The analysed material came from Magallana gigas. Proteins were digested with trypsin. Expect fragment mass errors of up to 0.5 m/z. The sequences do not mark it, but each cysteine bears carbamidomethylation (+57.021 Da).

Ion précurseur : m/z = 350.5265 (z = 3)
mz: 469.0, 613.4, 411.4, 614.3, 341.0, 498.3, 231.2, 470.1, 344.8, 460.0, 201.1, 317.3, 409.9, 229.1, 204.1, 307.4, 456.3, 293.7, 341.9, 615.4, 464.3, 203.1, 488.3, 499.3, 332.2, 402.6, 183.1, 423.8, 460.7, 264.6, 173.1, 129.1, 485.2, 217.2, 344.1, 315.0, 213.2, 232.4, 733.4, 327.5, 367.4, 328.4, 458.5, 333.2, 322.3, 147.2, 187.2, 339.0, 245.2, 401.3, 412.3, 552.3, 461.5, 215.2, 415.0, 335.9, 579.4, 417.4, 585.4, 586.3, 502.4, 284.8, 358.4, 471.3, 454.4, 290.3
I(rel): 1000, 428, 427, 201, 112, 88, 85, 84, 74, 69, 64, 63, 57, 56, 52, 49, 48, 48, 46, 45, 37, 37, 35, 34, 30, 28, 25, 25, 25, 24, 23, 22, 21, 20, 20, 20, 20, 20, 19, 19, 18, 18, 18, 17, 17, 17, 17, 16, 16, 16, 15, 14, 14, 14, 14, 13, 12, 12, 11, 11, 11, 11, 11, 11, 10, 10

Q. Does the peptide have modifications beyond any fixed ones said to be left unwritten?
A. No, none to report.

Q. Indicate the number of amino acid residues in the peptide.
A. Length: 9 residues.

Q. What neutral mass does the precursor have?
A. Take the m/z, subtract 1.00728, multiply what remains by 3, and you get 1048.558 Da.

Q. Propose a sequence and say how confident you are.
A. LDNKDFLGK [confident, 99%]

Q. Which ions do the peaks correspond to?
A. 204.1 [y(2)], 317.3 [y(3)], 464.3 [y(4)], 411.4 [y(7)(2+)], 469.0 [y(8)(2+)], 229.1 [b(2)], 293.7 [b(5)(2+)], 423.8 [b(7)(2+)], 129.1 [y(1)-H2O], 201.1 [a(2)]

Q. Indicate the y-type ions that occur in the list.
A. y2, y3, y4, y7 and y8.

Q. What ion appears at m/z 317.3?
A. The peak at m/z 317.3 is the ion y(3), which here means the last 3 residues (LGK), charge 1+.

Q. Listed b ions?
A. b2, b5 and b7.